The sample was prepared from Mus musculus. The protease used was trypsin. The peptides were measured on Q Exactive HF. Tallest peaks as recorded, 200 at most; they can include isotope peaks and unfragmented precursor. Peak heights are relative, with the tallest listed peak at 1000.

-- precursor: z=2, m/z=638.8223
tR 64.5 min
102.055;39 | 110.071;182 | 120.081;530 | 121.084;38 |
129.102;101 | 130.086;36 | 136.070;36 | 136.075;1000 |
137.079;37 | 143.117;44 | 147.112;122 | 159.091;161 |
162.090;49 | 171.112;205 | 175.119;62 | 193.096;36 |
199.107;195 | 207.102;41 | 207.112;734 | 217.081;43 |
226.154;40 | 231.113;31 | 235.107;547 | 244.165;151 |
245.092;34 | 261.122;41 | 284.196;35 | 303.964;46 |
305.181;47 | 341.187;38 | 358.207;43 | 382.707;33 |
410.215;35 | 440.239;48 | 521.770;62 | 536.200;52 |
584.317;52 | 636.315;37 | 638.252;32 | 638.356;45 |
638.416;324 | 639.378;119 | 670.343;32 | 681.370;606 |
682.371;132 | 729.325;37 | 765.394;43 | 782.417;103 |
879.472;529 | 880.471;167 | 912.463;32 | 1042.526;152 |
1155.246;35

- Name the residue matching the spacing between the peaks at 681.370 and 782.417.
  They sit 101.047 apart, and that matches threonine (T) (residue mass 101.048).

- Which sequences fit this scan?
    SFYPTPGPWPK - 99%

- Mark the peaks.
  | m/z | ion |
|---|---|
| 120.081 | imm(F) |
| 121.084 | imm(F) isotope |
| 129.102 | y1-H2O |
| 130.086 | y1-NH3 |
| 136.075 | imm(Y) |
| 137.079 | imm(Y) isotope |
| 147.112 | y1 |
| 159.091 | imm(W) |
| 171.112 | int(PT-CO) |
| 199.107 | int(PT) |
| 207.112 | a2 |
| 226.154 | y2-H2O |
| 235.107 | b2 |
| 244.165 | y2 |
| 261.122 | int(YP) |
| 341.187 | y6++ |
| 382.707 | y7-H2O++ |
| 440.239 | y8++ |
| 521.770 | y9++ |
| 584.317 | y5 |
| 636.315 | int(PTPGPW) |
| 681.370 | y6 |
| 682.371 | y6 isotope |
| 765.394 | y7-NH3 |
| 782.417 | y7 |
| 879.472 | y8 |
| 880.471 | y8 isotope |
| 1042.526 | y9 |

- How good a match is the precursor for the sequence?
  The m/z calculates to 638.8217, so the error is +1.0 ppm.